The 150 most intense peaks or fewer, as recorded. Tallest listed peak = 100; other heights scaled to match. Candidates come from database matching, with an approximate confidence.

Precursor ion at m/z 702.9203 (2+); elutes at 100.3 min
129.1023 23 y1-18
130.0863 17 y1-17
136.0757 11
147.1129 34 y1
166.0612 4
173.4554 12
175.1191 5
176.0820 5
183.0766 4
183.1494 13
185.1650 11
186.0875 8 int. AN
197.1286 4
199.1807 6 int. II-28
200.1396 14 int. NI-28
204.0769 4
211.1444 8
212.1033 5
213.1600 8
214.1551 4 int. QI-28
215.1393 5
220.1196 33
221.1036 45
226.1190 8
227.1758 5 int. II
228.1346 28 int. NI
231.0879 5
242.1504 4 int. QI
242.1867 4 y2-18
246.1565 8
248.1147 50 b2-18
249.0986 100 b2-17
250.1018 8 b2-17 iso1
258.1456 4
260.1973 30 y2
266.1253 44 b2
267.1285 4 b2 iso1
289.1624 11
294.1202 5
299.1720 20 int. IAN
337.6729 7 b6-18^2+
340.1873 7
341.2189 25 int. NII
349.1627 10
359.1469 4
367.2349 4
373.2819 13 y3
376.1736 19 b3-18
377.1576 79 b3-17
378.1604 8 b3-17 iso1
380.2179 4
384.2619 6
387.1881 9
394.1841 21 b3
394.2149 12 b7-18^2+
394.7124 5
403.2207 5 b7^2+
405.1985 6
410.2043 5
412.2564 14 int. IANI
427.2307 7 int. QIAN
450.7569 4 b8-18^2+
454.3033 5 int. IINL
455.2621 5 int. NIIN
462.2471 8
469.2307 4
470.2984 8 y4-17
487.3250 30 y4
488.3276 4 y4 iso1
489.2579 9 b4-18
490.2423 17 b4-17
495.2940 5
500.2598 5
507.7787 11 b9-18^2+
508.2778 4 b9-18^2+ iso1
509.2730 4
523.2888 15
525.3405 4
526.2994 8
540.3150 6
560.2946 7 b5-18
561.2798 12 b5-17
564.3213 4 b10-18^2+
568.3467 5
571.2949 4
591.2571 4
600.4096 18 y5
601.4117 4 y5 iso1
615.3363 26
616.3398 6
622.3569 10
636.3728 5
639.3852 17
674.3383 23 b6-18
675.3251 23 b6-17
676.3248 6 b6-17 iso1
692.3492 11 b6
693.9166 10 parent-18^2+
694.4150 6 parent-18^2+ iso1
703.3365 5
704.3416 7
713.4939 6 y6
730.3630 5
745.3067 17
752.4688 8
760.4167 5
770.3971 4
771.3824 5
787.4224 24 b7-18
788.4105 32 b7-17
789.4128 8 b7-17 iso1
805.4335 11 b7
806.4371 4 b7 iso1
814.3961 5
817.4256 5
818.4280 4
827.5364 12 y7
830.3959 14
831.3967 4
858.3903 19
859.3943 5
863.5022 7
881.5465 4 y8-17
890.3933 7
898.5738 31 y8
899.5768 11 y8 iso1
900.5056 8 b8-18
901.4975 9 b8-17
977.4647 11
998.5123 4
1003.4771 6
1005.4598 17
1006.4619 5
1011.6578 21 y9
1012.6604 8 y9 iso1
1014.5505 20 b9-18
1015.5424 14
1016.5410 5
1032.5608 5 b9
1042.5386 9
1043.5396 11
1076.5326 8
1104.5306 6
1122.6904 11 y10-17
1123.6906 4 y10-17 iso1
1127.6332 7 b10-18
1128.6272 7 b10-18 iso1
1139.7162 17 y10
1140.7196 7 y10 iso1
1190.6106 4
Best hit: QHQIANIINLLK, very strong, 99%
Modifications: none | Elemental formula: C63H109N19O17 | Error: +0.8 ppm | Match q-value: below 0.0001 | Protein's organism: Fusobacterium nucleatum | Order not shown by the fragments: Q1-H2

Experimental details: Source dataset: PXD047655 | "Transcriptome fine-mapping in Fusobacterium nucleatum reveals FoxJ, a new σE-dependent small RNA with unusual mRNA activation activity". The sample was taken from Fusobacterium nucleatum subsp. nucleatum ATCC 23726. Digestion of the proteins employed trypsin. The spectra come from Orbitrap Fusion, and fragmentation was by HCD.